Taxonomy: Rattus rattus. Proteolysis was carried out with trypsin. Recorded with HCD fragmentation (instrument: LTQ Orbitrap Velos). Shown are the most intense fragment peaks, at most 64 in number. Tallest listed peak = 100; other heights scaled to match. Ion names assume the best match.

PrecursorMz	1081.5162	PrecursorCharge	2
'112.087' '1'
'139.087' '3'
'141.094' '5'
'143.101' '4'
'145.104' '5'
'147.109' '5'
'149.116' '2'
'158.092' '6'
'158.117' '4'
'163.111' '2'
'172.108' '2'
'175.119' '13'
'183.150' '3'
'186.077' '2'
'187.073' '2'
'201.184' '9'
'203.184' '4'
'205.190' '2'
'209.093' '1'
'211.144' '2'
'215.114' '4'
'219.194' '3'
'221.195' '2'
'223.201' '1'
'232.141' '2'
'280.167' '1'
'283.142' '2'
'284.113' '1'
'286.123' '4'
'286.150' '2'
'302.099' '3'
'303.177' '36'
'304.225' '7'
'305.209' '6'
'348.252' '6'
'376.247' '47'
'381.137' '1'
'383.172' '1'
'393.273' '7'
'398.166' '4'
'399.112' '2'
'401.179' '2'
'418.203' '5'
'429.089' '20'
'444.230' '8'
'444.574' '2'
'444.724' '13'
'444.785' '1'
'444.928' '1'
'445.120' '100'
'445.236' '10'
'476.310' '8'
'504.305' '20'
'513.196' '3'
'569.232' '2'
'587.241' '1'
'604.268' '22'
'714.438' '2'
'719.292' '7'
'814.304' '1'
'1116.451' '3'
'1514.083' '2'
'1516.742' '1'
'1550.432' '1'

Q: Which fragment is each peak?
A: b1 (376.247) | y3 (303.177) | y6 (604.268) | b2 (504.305) | y1 (175.119) | a2 (476.310) | y7 (719.292) | y1-NH3 (158.092) | a1 (348.252) | whole tag (305.209) | y4 (418.203) | y2-NH3 (215.114) | int(PGQD) (398.166) | int(PGQDD) (513.196) | int(PL-CO) (183.150) | y11 (1116.451) | int(DGE) (302.099) | y3-NH3 (286.150) | int(PGQ) (283.142) | int(PL) (211.144) | y4-NH3 (401.179) | int(GE) (187.073) | y2 (232.141) | b4 (714.438) | Imm-R-NH3 (112.087) | y6-NH3 (587.241)

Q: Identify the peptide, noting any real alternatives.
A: [iTRAQ8plex]-AQPLSSGTPGQDDGEDAGR
Confidence: 0.99
Next best: none

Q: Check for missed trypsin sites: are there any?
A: No site was missed.

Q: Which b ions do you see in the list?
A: b1, b2 and b4.

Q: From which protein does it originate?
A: Homeobox protein cut-like 1 (Cux1, P53565, Rattus norvegicus), residues 1368 to 1386 (not unique: other genes encoding it, 1).

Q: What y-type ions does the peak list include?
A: y1, y2, y3, y4, y6, y7 and y11.